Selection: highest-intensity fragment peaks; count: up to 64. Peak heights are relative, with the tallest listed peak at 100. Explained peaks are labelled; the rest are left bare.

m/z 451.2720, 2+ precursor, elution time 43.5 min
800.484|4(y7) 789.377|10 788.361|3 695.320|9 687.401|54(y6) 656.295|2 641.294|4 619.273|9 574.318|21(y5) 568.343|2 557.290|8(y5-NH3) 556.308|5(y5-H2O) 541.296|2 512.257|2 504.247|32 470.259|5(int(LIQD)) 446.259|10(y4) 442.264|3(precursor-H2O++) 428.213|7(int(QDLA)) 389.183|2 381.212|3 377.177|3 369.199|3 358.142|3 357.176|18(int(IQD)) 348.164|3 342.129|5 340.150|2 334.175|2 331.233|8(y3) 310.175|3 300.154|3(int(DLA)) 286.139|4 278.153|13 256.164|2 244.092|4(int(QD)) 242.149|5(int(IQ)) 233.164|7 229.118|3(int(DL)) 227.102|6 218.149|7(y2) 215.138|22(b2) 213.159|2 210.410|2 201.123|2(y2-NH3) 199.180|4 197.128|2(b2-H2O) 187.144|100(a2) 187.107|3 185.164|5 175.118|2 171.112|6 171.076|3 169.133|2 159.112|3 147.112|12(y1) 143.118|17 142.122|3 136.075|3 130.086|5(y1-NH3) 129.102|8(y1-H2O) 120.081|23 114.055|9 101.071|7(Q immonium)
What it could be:
1) TLIQDLAK, 99%
Modified residues: none
Elemental formula: C40H72N10O13
Monoisotopic mass: 900.5280 Da
Precursor error: +1.6 ppm
Cleavages seen: 7 of 7
Source protein: Uncharacterized protein LOC116298266 (LOC116298266, A0A6P8I4W3)
Order not fixed by the main ion series: none

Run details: The sample originates from Actinia fragacea. Proteome survey of the sea anemone Actinia fragacea, comparing the venomous nematocyst extract with four tissues (acrorhagi, tentacles, mesenteric filaments, column) and mucus secretion. Nematocysts were isolated from pooled tentacles of specimen batches, and tissues and mucus were dissected from three specimens, to catalogue toxins, antimicrobial peptides and other bioactive proteins. Recorded for this sample: material: nematocysts; extract: SDT buffer protein extract, trypsin digest. Digest: trypsin. Instrument = Q Exactive HF.